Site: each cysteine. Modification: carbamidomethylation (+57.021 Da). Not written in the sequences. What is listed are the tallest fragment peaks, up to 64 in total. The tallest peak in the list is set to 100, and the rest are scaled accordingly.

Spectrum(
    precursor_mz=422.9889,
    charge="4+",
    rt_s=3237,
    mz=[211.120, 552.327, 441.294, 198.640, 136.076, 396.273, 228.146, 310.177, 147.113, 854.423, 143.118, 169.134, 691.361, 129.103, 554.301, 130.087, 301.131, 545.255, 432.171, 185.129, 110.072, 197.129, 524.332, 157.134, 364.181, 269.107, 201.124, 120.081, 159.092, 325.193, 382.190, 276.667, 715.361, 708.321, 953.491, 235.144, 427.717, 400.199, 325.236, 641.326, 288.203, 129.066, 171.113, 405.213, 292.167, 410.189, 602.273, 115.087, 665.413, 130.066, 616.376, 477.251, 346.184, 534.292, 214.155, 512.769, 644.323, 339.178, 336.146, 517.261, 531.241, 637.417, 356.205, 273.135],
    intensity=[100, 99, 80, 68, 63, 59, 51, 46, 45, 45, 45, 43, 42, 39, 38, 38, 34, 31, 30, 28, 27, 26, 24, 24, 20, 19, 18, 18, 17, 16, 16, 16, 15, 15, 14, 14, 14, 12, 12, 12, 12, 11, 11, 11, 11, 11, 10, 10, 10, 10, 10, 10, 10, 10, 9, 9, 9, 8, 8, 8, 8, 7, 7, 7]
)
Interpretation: ARPVQIAVYHMLYK [secure]
Modifications: none | Calculated mass: 1687.9232 Da | Mass error: +1.9 ppm | Cleavages seen: 9 of 13 | Source protein: E3 ubiquitin-protein ligase listerin (LTN1, O94822)
Peak assignments: 110.072 is imm. H; 129.103 is y1-H2O+; 130.087 is y1-NH3+; 136.076 is imm. Y; 143.118 is internal AV-CO; 147.113 is y1+; 157.134 is internal IA-CO; 169.134 is internal PV-CO; 171.113 is internal AV; 185.129 is internal IA; 197.129 is internal PV; 211.120 is b2-NH3+; 228.146 is b2+; 269.107 is internal HM; 273.135 is internal YH-CO; 276.667 is b5++; 292.167 is y2-H2O+; 301.131 is internal YH; 310.177 is y2+; 346.184 is y5++; 382.190 is internal HML; 400.199 is internal VYH; 427.717 is y6++; 432.171 is internal YHM; 477.251 is y7++; 512.769 is y8++; 524.332 is a5+; 531.241 is internal VYHM; 545.255 is internal YHML; 552.327 is b5+; 554.301 is y4+; 637.417 is a6+; 665.413 is b6+; 691.361 is y5+; 854.423 is y6+; 953.491 is y7+

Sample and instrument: The origin of the sample is Homo sapiens. Digestion was done with trypsin. Acquired with HCD fragmentation.